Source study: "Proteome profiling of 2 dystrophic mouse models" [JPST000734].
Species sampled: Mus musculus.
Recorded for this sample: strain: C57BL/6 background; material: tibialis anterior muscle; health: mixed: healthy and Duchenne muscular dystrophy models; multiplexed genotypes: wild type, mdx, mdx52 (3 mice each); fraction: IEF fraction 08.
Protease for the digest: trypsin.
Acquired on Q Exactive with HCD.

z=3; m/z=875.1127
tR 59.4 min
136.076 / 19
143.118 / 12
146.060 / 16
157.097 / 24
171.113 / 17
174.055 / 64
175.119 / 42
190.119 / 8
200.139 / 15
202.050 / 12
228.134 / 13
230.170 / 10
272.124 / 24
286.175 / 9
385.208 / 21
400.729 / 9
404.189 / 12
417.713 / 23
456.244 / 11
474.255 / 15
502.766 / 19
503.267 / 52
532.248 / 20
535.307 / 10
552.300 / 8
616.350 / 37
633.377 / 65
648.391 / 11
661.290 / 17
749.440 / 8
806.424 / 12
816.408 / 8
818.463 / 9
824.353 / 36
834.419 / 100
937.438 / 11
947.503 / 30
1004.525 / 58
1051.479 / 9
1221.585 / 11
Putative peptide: (+229.16)-GSELW(+31.99)LGVDALGLNIYEQNDR
Reliability: 90%
Could also be: n/a
Molecular formula: C112[13C]4H180N29[15N]O39
Matched intensity: 67%
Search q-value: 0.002
Taxon: Mus musculus
Precursor neutral mass: 2622.316 Da
Fragment ions: 136.076 (Imm-Y), 143.118 (int. LG-CO), 157.097 (int. GV), 171.113 (int. LG), 175.119 (y1), 200.139 (int. LN-CO), 228.134 (int. LN), 230.170 (cleaved tag), 272.124 (int. GVD), 385.208 (int. LGVD), 404.189 (y3), 503.267 (b3), 532.248 (y4), 616.350 (b4), 661.290 (y5), 806.424 (a5), 816.408 (b5-H2O), 824.353 (y6), 834.419 (b5), 937.438 (y7), 947.503 (b6), 1004.525 (b7), 1051.479 (y8), 1221.585 (y10)